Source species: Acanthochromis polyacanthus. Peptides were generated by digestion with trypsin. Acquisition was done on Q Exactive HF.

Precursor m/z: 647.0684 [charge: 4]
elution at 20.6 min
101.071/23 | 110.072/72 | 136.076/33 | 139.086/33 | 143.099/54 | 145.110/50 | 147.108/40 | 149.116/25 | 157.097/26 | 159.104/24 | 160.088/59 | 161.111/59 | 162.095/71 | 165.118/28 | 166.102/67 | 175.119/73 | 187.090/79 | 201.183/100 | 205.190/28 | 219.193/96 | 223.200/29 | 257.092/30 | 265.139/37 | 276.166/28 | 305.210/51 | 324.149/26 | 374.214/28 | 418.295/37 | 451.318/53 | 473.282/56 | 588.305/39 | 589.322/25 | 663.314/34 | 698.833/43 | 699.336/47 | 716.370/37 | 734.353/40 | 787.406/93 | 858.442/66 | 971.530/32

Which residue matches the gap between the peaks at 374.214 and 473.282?
The separation is 99.068, consistent with valine (V) at residue mass 99.068.

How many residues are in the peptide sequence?
The peptide has 21 residues.

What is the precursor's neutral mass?
It is 2584.244 Da, since (m/z − 1.00728) × 4 gives that value.

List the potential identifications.
#1 (+304.21)-ADRDESSPYAAM(+15.99)LAAQDVAQR [99%]

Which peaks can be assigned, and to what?
y7+ 787.41 | y1+ 175.12 | y8+ 858.44 | y4+ 473.28 | intact tag 305.21 | y6-NH3+ 699.34 | b10++ 698.83 | b11++ 734.35 | y5+ 588.31 | y6+ 716.37 | b9++ 663.31 | immonium Y 136.08 | y9+ 971.53 | y3+ 374.21 | immonium Q 101.07

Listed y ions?
y1, y3, y4, y5, y6, y7, y8 and y9.

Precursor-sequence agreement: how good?
The theoretical value, m/z 647.0696, yields a relative error of -1.9 ppm.